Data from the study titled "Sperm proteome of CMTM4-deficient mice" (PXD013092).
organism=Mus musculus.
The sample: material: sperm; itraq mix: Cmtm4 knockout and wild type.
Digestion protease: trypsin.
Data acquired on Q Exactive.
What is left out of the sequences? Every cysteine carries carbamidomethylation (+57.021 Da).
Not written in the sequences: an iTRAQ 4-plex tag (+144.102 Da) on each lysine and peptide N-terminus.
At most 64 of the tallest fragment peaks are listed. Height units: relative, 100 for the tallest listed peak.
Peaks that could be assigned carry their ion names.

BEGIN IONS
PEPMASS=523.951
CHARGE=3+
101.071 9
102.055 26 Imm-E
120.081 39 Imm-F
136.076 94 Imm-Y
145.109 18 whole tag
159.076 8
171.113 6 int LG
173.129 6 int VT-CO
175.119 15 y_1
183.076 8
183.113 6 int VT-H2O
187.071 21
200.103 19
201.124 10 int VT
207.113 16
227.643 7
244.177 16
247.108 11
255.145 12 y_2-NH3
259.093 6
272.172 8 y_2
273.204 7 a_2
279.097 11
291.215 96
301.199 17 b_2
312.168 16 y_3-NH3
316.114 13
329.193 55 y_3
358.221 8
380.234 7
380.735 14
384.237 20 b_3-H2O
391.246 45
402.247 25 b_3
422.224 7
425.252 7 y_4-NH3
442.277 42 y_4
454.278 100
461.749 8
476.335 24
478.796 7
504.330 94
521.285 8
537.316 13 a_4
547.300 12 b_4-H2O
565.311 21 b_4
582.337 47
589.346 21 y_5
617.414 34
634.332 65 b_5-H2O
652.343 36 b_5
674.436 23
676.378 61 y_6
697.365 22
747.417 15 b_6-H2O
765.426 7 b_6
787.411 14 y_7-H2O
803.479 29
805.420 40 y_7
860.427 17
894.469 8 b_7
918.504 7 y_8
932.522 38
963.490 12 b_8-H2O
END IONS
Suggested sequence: GVTYSLESFLGPR
Estimated confidence: confident
Elemental formula: C69[13C]3H112N17[15N]O21
Intensity explained: 50%
Bonds covered: 11 of 12
Precursor neutral mass: 1568.831 Da
Stretches of unproven order: G1-V2